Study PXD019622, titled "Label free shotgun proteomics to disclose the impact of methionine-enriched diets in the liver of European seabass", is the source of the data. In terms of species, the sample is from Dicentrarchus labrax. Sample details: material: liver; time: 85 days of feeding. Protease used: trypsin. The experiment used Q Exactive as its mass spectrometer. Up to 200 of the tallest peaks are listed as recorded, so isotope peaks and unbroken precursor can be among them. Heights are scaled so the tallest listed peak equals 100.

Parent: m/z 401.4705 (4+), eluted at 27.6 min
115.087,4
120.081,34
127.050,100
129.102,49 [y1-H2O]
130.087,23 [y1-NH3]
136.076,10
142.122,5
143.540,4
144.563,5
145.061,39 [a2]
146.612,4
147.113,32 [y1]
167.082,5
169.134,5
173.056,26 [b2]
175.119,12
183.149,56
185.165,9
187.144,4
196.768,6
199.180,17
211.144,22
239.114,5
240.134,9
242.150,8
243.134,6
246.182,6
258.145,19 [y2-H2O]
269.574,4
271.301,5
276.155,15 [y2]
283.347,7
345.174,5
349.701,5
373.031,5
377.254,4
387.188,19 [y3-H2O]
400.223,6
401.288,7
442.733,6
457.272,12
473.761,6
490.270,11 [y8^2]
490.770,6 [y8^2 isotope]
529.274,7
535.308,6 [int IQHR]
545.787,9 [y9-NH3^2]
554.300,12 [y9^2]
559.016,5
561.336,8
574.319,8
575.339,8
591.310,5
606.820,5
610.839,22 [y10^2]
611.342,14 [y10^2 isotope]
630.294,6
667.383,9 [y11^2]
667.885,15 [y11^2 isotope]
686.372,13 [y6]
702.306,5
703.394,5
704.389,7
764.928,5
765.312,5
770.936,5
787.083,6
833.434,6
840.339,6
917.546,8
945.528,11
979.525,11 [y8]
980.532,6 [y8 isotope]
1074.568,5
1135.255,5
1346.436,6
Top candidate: GDPIIQHRPALEEK
Chance of being right: 99%
Alternative assignments: n/a
Theoretical neutral mass: 1601.8526 Da; Matched intensity: 39%; Observed mass: 1601.853 Da